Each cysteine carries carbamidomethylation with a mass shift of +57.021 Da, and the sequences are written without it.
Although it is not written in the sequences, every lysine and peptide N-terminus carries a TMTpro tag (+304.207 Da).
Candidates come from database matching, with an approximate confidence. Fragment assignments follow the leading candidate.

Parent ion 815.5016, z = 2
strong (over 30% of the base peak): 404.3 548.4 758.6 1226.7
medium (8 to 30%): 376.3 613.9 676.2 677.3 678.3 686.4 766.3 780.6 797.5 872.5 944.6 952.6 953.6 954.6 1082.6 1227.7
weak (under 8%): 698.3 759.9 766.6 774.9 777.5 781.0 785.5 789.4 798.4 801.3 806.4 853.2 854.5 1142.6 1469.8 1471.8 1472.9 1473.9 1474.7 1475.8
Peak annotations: 376.3: a(1), 404.3: b(1), 548.4: y(2), 613.9: y(8)(2+), 686.4: b(4), 758.6: y(4), 806.4: p-H2O(2+), 854.5: b(5)-H2O, 872.5: b(5), 944.6: y(5), 952.6: b(6)-NH3, 1082.6: b(7), 1226.7: y(8), 1227.7: y(8) 13C
Possible sequences:
#1 VPGQWPLPK - 99%
Modified residues: only the fixed ones
Molecular formula: C66[13C]14H126N14[15N]4O17
Precursor error: -0.8 ppm
Protein: 8-oxo-dGTP diphosphatase (KY5_5190, A0A291QF75)
Taxon: Streptomyces formicae
Precursor neutral mass: 1628.989 Da

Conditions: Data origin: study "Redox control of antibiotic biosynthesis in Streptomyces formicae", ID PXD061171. Species sampled: Streptomyces formicae. Conditions of this sample: material: whole-cell biomass; medium: SFM agar; time: 5 days growth. Enzyme used for proteolysis: trypsin. Spectra were recorded on Orbitrap Eclipse using CID fragmentation. Low-resolution MS/MS; allow 0.5 m/z on fragment masses.